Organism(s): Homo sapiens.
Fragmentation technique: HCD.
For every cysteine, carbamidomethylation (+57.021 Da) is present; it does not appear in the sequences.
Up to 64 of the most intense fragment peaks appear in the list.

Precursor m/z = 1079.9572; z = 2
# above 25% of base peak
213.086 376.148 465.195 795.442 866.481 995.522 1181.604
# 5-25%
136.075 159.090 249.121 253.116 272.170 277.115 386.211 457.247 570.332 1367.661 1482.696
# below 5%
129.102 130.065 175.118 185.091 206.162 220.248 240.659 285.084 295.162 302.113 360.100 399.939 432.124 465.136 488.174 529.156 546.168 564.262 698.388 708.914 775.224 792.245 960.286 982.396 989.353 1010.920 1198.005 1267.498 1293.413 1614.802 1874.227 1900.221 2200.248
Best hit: WDEDMDGEWEAPQIANPR
Conf.: very high
Formula: C93H131N25O33S
Calculated mass: 2157.9062 Da
Source protein: Calnexin (CANX, P27824)
Observed mass: 2157.900 Da
Annotated peaks: [(175.118, "y1"), (272.170, "y2"), (386.211, "y3"), (457.247, "y4"), (570.332, "y5"), (698.388, "y6"), (795.442, "y7"), (866.481, "y8"), (995.522, "y9"), (1181.604, "y10"), (1367.661, "y12"), (1482.696, "y13"), (302.113, "b2"), (792.245, "b6"), (1293.413, "b10"), (960.286, "b8-18"), (360.100, "int(DED)"), (488.174, "int(DGEW)"), (159.090, "imm(W)")]